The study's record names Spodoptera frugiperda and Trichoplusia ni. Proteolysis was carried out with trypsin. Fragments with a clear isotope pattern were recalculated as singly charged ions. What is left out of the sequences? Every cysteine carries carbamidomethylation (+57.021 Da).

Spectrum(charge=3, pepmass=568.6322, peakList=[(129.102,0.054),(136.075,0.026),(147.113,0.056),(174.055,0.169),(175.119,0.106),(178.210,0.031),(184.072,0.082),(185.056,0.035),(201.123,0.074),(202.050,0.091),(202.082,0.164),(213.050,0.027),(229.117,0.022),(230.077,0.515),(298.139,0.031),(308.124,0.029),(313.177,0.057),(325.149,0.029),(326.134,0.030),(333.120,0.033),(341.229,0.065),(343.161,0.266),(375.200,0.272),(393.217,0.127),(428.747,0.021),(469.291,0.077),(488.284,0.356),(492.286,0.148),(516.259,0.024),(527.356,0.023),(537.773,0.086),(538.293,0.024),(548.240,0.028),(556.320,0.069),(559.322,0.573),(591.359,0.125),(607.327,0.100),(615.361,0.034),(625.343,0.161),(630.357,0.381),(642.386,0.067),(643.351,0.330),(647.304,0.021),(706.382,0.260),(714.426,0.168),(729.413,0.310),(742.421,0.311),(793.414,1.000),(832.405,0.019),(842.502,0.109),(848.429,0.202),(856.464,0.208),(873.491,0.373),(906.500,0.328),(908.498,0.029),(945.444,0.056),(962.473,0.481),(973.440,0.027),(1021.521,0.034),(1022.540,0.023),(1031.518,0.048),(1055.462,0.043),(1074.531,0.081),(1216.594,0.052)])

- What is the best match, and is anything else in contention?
  RIAQSSVNW(diox)AALAER
Assignment confidence: very likely, 90%

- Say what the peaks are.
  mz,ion
175.119,y1
375.200,y3
488.284,y4
559.322,y5
630.357,y6
848.429,y7
962.473,y8
341.229,b3
469.291,b4
556.320,b5
643.351,b6
742.421,b7
856.464,b8
1074.531,b9
537.773,b9^2
1216.594,b11
945.444,y8-17
625.343,b6-18
313.177,b6-18^2
615.361,a6
714.426,a7
333.120,internal NW(diox)

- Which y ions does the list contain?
  y1, y3, y4, y5, y6, y7 and y8.

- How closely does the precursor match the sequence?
  Using the theoretical m/z of 568.6323, one obtains an error of -0.2 ppm.

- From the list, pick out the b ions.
  b3, b4, b5, b6, b7, b8, b9 and b11.